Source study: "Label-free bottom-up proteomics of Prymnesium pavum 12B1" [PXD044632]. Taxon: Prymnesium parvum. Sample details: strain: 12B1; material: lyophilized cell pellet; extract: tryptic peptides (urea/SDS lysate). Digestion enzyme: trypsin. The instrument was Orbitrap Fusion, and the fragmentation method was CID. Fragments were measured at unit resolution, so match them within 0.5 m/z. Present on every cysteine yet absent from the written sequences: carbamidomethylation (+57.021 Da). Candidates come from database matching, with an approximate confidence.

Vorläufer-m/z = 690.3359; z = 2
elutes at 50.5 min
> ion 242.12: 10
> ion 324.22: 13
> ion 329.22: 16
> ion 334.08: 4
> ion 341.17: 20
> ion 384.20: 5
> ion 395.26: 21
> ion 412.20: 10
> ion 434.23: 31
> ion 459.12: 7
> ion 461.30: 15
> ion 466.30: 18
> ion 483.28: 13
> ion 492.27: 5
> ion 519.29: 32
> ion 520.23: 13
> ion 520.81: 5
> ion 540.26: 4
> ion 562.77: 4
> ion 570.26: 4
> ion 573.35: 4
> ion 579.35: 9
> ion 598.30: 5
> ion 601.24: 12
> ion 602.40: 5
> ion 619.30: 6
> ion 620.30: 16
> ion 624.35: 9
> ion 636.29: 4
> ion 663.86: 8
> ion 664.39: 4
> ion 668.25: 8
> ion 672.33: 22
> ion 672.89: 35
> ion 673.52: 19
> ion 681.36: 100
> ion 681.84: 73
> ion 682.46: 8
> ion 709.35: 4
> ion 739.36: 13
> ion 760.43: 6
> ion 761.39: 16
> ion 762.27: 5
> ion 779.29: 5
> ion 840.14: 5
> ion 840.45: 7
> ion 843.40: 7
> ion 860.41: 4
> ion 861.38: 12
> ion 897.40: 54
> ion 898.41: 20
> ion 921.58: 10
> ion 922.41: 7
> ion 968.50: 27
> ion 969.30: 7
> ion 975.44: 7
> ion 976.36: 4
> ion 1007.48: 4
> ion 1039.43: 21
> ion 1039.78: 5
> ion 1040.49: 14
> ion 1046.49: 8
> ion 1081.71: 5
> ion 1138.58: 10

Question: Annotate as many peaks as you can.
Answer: b_2 at 242.12, b_3-NH3 at 324.22, y_3 at 329.22, b_3 at 341.17, a_4 at 384.20, b_4-NH3 at 395.26, b_4 at 412.20, b_5-NH3 at 466.30, b_5 at 483.28, y_4 at 492.27, b_6 at 540.26, y_5 at 579.35, b_7-NH3 at 624.35, precursor-H2O++ at 681.36, y_6 at 739.36, y_7 at 840.45, a_9 at 860.41, y_8 at 897.40, y_8 isotope at 898.41, y_9 at 968.50, y_9 isotope at 969.30, y_10 at 1039.43, y_11 at 1138.58

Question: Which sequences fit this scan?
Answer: QLVAAGTCSYGPR (99%)

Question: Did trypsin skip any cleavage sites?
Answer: No.